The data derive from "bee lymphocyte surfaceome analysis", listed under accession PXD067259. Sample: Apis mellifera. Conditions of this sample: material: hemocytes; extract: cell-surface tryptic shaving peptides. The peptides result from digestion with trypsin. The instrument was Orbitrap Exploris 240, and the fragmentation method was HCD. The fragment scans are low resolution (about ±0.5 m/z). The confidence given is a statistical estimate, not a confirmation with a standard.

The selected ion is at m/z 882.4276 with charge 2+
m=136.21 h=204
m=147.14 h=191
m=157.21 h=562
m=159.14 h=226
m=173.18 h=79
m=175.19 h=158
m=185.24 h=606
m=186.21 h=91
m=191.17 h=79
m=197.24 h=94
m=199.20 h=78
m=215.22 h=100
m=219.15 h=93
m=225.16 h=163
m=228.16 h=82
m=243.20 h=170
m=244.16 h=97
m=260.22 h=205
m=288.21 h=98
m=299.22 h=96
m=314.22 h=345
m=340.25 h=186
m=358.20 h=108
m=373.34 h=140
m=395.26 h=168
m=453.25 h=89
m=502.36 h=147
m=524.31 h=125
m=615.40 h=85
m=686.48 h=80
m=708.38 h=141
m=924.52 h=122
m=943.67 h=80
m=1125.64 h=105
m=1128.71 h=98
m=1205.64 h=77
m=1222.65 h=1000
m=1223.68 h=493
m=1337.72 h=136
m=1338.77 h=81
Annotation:
mz,ion
175.19,y1 +R
395.26,y3 +GY
924.52,y8
1125.64,y10 +SN
1222.65,y11 +P
1337.72,y12 +D
185.24,b2 +AL
314.22,b3 +E
1205.64,y11-NH3
157.21,a2
524.31,y4 or b5-H2O
708.38,b7-H2O or y6
136.21,immonium Y
1223.68,y11 isotope
1338.77,y12 isotope
Peptide call: ALELDPSNSEALEGYR (good, 85%) / MSSGDGTGQEQALELLK (speculative, 15%)
Mods: none
Elemental formula: C75H118N20O29
Calculated monoisotopic mass: 1762.8374 Da
Matched intensity: 59%
Bond coverage: 8 of 15
From protein: Stress-induced-phosphoprotein 1 (102656934, A0A7M7GZZ4)
Protein positions: 453-468
Taxon: Apis mellifera
Neutral mass: 1762.841 Da
Order not shown by the fragments: A1-L2, S7-N8, S9-E13, G14-Y15